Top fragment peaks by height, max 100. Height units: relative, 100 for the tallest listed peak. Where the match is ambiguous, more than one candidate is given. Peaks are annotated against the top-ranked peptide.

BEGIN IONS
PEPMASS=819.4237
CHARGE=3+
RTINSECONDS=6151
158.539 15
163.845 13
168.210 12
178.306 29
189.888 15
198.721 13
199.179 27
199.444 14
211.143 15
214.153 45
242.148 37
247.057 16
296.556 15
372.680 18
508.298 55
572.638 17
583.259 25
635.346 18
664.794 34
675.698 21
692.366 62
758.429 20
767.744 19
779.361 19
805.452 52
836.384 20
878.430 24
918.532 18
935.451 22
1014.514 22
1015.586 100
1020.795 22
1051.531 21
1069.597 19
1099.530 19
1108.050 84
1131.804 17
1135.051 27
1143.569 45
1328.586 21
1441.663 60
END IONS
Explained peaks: int. LP (211.143) | a2 (214.153) | b2 (242.148) | y9^2 (508.298) | b10^2 (583.259) | y5 (635.346) | b11^2 (664.794) | y6 (692.366) | y7 (805.452) | y8 (918.532) | y9 (1015.586) | y19-NH3^2 (1099.530) | y19^2 (1108.050) | y20-NH3^2 (1135.051) | y20^2 (1143.569) | b11 (1328.586) | b12 (1441.663)
Best match: [+57.0215]-IANDNSLNHEYLPILGLAEFR 0.35

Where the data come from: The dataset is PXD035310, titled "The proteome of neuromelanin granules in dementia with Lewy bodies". The sample under study is from Homo sapiens. The proteins had been digested by trypsin. Instrument and fragmentation method: Orbitrap Fusion Lumos, HCD.